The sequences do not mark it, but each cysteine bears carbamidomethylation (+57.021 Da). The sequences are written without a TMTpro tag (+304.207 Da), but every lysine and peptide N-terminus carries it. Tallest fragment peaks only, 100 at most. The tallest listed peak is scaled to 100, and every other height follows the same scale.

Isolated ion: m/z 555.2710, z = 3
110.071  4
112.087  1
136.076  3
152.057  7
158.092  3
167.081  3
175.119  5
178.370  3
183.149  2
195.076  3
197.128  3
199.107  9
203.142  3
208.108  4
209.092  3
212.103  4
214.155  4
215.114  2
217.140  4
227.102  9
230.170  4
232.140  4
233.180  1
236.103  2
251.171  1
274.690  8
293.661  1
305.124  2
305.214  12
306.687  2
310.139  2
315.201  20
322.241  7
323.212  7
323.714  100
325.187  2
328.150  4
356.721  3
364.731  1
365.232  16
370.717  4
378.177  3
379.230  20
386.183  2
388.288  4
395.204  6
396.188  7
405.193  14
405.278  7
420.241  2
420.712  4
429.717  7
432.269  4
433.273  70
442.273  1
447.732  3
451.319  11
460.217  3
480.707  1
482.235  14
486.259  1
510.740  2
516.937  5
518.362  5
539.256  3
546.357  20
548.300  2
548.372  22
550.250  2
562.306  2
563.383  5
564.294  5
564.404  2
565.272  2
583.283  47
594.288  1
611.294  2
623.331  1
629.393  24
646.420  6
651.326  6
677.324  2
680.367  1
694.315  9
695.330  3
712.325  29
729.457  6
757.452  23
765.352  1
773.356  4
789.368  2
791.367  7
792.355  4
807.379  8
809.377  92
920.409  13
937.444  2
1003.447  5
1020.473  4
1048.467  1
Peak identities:
175.119 → y1
232.140 → y2
395.204 → y3
482.235 → y4
583.283 → y5
712.325 → y6
809.377 → y7
405.193 → y7++
937.444 → y8
433.273 → b1
546.357 → b2
158.092 → y1-NH3
215.114 → y2-NH3
378.177 → y3-NH3
565.272 → y5-H2O
694.315 → y6-H2O
791.367 → y7-H2O
792.355 → y7-NH3
396.188 → y7-H2O++
920.409 → y8-NH3
460.217 → y8-H2O++
1020.473 → y9-H3PO4
510.740 → y9-H3PO4++
629.393 → b3-H3PO4
757.452 → b4-H3PO4
405.278 → a1
518.362 → a2
199.107 → internal PE-CO
209.092 → internal PE-H2O
227.102 → internal PE
310.139 → internal PET-H2O
328.150 → internal PET
112.087 → immonium R-NH3
136.076 → immonium Y
305.214 → cleaved tag
Likeliest peptide: QLT(ph)QPETSYGR
ID confidence: firm
Calculated mass: 1662.7939 Da
Error: -1.6 ppm
Species: Mus musculus
Neutral mass: 1662.791 Da

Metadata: organism=Mus musculus. Conditions of this sample: material: pancreas tissue; extract: phosphopeptide enrichment (Fe-NTA). The digesting enzyme was trypsin. Instrument used: Orbitrap Fusion Lumos. Fragmentation used: HCD.